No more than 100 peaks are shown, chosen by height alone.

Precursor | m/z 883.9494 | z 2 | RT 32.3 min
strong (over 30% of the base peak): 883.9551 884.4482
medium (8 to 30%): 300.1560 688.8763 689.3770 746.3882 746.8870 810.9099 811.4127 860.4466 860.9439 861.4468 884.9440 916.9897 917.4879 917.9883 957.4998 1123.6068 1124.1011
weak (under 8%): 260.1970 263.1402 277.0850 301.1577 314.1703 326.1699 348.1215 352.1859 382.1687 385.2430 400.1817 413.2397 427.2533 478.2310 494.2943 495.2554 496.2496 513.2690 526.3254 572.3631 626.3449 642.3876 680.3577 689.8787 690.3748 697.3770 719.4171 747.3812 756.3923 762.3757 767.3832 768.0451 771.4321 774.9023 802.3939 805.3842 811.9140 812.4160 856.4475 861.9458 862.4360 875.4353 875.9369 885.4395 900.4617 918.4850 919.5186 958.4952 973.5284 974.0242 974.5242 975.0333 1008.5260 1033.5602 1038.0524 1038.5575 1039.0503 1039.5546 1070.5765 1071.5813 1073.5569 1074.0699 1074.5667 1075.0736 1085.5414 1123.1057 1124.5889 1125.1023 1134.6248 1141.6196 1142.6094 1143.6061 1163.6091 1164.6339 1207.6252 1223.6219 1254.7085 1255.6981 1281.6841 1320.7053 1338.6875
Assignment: RVC(cam)GEEILQGMSFLK
Probability correct: 90%
PTMs: carbamidomethylation on C3
Explained intensity: 17%
Bonds covered: 5 of 14
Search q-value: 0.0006
Peak annotations: y2 (260.1970), y4 (494.2943), b14-NH3++ (802.3939), b14++ (810.9099), b14++ isotope (811.4127), b14++ 2nd isotope (811.9140), b14++ 3rd isotope (812.4160), p-NH3++ (875.4353), p-NH3++ isotope (875.9369), p++ (883.9551), b8 (957.4998), b8 isotope (958.4952), b9 (1085.5414)

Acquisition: The sample originates from Myxococcus xanthus. Proteins were cut into peptides with trypsin. Instrument used: Orbitrap Exploris 480. Fragmentation used: HCD.